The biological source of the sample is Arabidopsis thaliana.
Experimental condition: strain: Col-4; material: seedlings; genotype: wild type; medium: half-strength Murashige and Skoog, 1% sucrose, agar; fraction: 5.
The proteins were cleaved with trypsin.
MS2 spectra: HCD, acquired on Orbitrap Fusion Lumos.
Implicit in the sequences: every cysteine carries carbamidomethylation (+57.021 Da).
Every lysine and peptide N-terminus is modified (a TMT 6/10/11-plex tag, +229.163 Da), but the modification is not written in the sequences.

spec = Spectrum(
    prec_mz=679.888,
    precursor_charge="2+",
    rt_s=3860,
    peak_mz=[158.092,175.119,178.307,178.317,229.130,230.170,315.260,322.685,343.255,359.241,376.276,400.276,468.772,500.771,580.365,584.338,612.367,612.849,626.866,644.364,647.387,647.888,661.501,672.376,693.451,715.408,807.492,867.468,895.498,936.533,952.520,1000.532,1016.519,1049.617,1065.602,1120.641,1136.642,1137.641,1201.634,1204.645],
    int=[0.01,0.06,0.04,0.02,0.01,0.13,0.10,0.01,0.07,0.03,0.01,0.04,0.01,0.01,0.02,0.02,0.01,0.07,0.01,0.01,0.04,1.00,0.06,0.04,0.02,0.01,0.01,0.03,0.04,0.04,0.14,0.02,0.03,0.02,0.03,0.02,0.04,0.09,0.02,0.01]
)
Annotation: y1 +R at 175.12, y3 +LA at 359.24, y6 +LNE at 715.41, y9 +GPM(+15.99) at 1016.52, b1 +I at 343.26, b2 +G at 400.28, b4 +PM(+15.99) at 644.36, b7 +LNE at 1000.53, y1-NH3 at 158.09, y2-NH3 at 229.13, y8-CH4SO at 895.50, y9-CH4SO at 952.52, b4-CH4SO at 580.37, b5-CH4SO at 693.45, b6-CH4SO at 807.49, b7-CH4SO at 936.53, b8-CH4SO at 1049.62, a1 at 315.26, precursor-CH4SO 2+ at 647.89, cleaved tag at 230.17
Putative IDs:
1) IGPM(+15.99)LNELAR (confident, 99%)
Chemical formula: C56[13C]4H104N15[15N]O17S | Explained intensity: 75% | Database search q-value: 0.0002